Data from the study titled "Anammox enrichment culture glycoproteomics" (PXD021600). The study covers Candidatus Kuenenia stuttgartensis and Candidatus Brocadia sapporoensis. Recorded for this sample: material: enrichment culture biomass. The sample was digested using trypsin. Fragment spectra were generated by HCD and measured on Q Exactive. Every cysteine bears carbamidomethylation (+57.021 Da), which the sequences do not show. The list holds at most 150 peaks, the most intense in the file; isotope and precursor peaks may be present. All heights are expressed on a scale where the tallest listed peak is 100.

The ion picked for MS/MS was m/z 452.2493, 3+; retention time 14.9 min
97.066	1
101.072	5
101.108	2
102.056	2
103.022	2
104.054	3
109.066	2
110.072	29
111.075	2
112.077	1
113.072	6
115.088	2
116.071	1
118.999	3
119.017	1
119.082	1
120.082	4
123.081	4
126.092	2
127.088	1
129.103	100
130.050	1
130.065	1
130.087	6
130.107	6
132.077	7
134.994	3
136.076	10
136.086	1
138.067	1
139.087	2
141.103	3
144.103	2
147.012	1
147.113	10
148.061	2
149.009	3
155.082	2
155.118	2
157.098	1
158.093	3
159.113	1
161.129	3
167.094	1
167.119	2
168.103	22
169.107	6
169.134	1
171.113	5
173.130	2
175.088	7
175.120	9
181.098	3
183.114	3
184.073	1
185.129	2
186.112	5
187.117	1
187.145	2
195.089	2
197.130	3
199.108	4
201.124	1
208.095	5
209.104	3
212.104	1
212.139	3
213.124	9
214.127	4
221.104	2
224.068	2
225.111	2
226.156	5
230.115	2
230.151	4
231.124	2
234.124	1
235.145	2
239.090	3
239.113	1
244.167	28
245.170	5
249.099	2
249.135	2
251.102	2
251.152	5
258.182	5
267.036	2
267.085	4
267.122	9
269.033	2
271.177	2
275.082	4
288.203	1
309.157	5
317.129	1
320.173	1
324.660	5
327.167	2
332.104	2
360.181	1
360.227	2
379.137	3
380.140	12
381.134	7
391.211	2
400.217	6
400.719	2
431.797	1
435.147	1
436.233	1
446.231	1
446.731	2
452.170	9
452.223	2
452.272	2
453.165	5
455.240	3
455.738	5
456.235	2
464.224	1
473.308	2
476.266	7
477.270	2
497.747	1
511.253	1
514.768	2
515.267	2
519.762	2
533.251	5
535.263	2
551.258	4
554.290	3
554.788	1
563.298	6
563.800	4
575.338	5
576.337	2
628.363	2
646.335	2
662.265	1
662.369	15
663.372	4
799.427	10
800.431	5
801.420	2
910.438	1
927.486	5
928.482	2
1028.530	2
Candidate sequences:
1. TKPTQHSVGMLR (prob. 0.99)
Elemental formula: C57H99N19O17S | Order taken from the database: T1-K2, G9-M10
Interpreted peaks: 101.072: immonium Q; 101.108: immonium K; 104.054: immonium M; 110.072: immonium H; 111.075: immonium H 13C; 158.093: y1-NH3+; 175.120: y1+; 212.139: b2-H2O+; 213.124: b2-NH3+; 214.127: b2-NH3+ 13C; 230.151: b2+; 271.177: y2-NH3+; 288.203: y2+; 309.157: internal-PTQ-H2O; 327.167: internal-PTQ; 391.211: y7-H2O++; 400.217: y7++; 400.719: y7++ 13C; 455.240: y8-H2O++; 455.738: y8-NH3++; 456.235: y8-NH3++ 13C; 464.224: internal-PTQH; 476.266: y4+; 477.270: y4+ 13C; 514.768: y9++; 515.267: y9++ 13C; 551.258: internal-PTQHS; 554.290: y10-H2O++; 554.788: y10-H2O++ 13C; 563.298: y10++; 563.800: y10++ 13C; 575.338: y5+; 576.337: y5+ 13C; 662.369: y6+; 663.372: y6+ 13C; 799.427: y7+; 800.431: y7+ 13C; 927.486: y8+; 928.482: y8+ 13C; 1028.530: y9+